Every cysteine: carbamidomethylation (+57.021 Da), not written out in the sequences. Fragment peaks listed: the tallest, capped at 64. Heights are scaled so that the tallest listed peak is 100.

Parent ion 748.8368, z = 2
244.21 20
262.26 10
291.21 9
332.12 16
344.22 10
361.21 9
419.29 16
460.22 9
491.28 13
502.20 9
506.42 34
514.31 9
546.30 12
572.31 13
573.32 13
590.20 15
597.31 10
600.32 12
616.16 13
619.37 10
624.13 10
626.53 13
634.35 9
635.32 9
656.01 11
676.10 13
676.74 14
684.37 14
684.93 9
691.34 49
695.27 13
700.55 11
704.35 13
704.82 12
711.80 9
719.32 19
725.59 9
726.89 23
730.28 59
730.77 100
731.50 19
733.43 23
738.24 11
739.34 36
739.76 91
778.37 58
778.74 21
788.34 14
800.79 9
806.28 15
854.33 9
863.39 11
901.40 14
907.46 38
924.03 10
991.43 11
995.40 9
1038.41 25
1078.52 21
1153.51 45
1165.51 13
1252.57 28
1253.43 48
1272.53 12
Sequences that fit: {"LMVDMESGGASSNAK": "very high, 99%"}
Modifications: none | Chemical formula: C59H101N17O24S2 | Monoisotopic mass: 1495.6647 Da | Mass error: -3.8 ppm | Neutral mass: 1495.659 Da | Order taken from the database: L1-M2, G9-A10, N13-K15
Fragment annotation:
332.12	y3
344.22	b3
419.29	y4
506.42	y5
572.31	b5-H2O
590.20	b5
634.35	y7
691.34	y8
719.32	b6
739.76	p-H2O²⁺
778.37	y9
788.34	b7-H2O
806.28	b7
863.39	b8
907.46	y10
991.43	b10
1038.41	y11
1078.52	b11
1153.51	y12
1165.51	b12
1252.57	y13

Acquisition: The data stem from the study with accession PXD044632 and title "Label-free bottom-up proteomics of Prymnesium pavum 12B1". Organism: Prymnesium parvum. The sample: strain: 12B1; material: lyophilized cell pellet; extract: tryptic peptides (urea/SDS lysate). Digested with trypsin. The peptide ions were fragmented by CID; the mass spectrometer was Orbitrap Fusion. Fragment m/z values are accurate only to about 0.5.